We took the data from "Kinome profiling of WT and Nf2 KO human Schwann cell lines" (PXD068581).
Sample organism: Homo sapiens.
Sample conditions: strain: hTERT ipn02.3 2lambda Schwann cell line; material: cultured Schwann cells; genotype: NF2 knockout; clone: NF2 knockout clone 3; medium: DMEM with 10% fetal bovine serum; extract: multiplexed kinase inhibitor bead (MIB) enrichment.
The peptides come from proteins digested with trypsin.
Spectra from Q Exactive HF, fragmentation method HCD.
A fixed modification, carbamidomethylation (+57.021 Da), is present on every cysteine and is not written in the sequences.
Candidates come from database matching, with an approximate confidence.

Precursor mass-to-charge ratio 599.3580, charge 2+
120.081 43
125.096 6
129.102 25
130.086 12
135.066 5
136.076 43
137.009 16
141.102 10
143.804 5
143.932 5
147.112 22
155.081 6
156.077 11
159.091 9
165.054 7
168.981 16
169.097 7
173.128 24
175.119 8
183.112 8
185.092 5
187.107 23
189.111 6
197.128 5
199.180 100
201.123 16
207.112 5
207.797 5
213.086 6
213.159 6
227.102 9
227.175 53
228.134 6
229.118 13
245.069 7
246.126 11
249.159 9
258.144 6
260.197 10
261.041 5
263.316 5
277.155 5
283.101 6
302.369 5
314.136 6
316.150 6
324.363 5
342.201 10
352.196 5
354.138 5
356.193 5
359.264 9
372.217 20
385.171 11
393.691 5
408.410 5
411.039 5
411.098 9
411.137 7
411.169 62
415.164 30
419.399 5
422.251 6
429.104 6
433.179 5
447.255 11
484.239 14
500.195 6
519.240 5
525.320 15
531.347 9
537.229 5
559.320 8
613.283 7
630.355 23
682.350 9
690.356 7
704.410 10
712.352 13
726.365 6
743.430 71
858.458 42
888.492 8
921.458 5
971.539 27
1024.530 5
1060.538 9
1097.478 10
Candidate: LLLDPDTAVLK - 0.99
Mods: none | Elemental formula: C55H96N12O17 | Calculated mass: 1196.7016 Da | Cleavages seen: 7 of 10 | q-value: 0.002 | Protein match: Glycogen synthase kinase-3 beta (GSK3B, P49841) | Residues: 187-197 | Organism: Homo sapiens | Precursor neutral mass: 1196.701 Da
Annotation:
- y1-H2O, 129.10
- y1-NH3, 130.09
- y1, 147.11
- a2, 199.18
- b2, 227.18
- y2, 260.20
- internal PDT, 314.14
- internal LLD, 342.20
- y3, 359.26
- y7^2, 372.22
- internal PDTA, 385.17
- internal PDTAV, 484.24
- y5, 531.35
- y7, 743.43
- y8, 858.46
- y9, 971.54